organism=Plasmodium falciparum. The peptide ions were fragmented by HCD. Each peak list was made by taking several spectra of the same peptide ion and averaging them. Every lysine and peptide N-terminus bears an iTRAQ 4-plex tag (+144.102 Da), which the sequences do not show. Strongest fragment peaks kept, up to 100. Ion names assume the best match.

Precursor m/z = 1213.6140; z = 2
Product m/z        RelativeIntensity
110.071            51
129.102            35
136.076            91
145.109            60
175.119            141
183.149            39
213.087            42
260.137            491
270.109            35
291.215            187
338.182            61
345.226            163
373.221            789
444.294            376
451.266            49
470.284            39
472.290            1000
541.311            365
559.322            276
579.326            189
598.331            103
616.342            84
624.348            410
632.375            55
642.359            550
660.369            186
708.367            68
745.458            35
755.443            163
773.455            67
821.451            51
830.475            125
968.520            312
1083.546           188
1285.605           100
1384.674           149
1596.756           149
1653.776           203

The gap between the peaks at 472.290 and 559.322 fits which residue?
The distance between the peaks is 87.032, which fits the residue mass of serine (S), 87.032.

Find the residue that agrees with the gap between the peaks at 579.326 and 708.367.
The gap is 129.041, which matches glutamate (E), residue mass 129.043.

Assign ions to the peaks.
{"b3": 472.290, "b2": 373.221, "b5-H2O": 642.359, "b1": 260.137, "a3": 444.294, "b4-H2O": 541.311, "y7": 968.520, "b4": 559.322, "y14": 1653.776, "y4": 579.326, "y8": 1083.546, "b5": 660.369, "b6-H2O": 755.443, "a2": 345.226, "y11": 1384.674, "y13": 1596.756, "y1": 175.119, "b7": 830.475, "y10": 1285.605, "immonium Y": 136.076, "y5": 708.367, "b6": 773.455, "y2": 338.182, "cleaved tag": 145.109, "a5": 632.375, "y6": 821.451, "y3": 451.266, "internal PD": 213.087, "internal GPD": 270.109, "a6": 745.458}

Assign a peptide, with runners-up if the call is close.
DLVSTLGPDVSDDFLEQLYR
P(correct): 99%

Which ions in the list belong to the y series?
y1, y2, y3, y4, y5, y6, y7, y8, y10, y11, y13 and y14.

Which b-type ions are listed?
b1, b2, b3, b4, b5, b6 and b7.

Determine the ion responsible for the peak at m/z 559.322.
The signal at m/z 559.322 is annotated b4: the first 4 residues (DLVS), charge 1+.